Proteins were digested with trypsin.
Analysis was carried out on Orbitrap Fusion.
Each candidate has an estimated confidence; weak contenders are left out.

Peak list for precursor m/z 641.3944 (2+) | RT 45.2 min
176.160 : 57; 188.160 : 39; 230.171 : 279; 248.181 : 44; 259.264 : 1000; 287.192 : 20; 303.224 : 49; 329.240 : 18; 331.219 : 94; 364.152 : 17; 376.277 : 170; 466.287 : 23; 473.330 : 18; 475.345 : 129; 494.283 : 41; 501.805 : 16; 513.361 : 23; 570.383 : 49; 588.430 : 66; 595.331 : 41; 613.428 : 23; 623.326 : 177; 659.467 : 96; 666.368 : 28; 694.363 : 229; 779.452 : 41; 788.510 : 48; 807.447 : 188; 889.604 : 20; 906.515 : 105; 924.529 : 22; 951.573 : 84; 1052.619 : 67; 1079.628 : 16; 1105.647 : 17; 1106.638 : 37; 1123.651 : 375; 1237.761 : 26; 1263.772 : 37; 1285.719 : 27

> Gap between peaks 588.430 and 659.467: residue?
The gap comes to 71.037. The residue that fits is alanine (A), residue mass 71.037.

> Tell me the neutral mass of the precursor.
1280.774 Da; that is (m/z − 1.00728) times 2.

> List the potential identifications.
{"[TMT6plex]-TYEAIVK[TMT6plex]": "99%"}

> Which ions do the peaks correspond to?
whole tag 230.171 | b4 694.363 | b5 807.447 | b3 623.326 | y1 376.277 | y2 475.345 | b6 906.515 | y4 659.467 | b1 331.219 | y6 951.573 | y3 588.430 | a1 303.224 | y5 788.510 | b2 494.283 | a3 595.331 | a5 779.452 | a4 666.368 | a2 466.287 | int. YEA 364.152

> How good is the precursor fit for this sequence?
Calc. m/z 641.3946, error -0.3 ppm.

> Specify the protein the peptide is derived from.
DNA-directed RNA polymerase subunit beta (rpoB, P37870), residues 1109 to 1115.